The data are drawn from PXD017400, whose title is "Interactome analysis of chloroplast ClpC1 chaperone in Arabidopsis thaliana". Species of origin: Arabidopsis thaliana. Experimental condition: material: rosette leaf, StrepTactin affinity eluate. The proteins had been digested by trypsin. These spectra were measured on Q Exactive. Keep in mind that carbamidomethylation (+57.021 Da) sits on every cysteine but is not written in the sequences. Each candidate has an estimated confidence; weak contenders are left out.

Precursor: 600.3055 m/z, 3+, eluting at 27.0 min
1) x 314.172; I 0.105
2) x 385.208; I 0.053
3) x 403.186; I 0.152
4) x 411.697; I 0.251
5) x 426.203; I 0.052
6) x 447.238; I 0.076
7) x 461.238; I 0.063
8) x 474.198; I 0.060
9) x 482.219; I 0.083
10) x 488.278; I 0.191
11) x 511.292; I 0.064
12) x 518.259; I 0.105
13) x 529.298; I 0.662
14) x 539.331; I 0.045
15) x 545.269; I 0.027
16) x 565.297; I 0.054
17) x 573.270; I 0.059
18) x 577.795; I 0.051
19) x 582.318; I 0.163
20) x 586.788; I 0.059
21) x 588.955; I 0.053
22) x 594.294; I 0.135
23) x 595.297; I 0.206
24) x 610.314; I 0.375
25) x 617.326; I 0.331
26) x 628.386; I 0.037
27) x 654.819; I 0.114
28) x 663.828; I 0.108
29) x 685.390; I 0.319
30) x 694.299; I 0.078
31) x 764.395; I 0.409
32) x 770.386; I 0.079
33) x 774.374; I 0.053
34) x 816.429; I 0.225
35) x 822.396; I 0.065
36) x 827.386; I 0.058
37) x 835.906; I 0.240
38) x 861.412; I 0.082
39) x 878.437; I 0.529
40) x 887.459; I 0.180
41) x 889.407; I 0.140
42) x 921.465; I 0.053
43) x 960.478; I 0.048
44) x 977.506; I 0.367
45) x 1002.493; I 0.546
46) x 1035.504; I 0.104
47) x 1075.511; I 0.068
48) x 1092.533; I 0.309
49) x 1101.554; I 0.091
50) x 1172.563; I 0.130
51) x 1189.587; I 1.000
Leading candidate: KMNVHPDVNFEELAR (confidence 0.99)
Molecular formula: C78H123N23O24S
Monoisotopic mass: 1797.8832 Da
Precursor error: +6.4 ppm
Explained intensity: 66%
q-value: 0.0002
Precursor neutral mass: 1797.895 Da
Residues the ladder does not order: N3-V4, E12-R15
Peaks accounted for: 488.278 -> y4+, 617.326 -> y5+, 764.395 -> y6+, 878.437 -> y7+, 977.506 -> y8+, 1092.533 -> y9+, 1189.587 -> y10+, 595.297 -> y10++, 663.828 -> y11++, 770.386 -> y13++, 835.906 -> y14++, 610.314 -> b5+, 822.396 -> b7+, 411.697 -> b7++, 921.465 -> b8+, 461.238 -> b8++, 1035.504 -> b9+, 518.259 -> b9++, 861.412 -> y7-NH3+, 960.478 -> y8-NH3+, 1075.511 -> y9-NH3+, 1172.563 -> y10-NH3+, 586.788 -> y10-NH3++, 654.819 -> y11-H2O++, 827.386 -> y14-NH3++, 403.186 -> b7-NH3++, 582.318 -> a5+, 594.294 -> p-H2O+++, 482.219 -> int(MNVH)
Probably mixed in: VVDAMGVPIDGK, 2+, precursor 600.82. Ions: 314.172 -> b3+, 385.208 -> b4+, 529.298 -> y5+, 573.270 -> b6+, 685.390 -> y7+, 816.429 -> y8+, 1002.493 -> y10+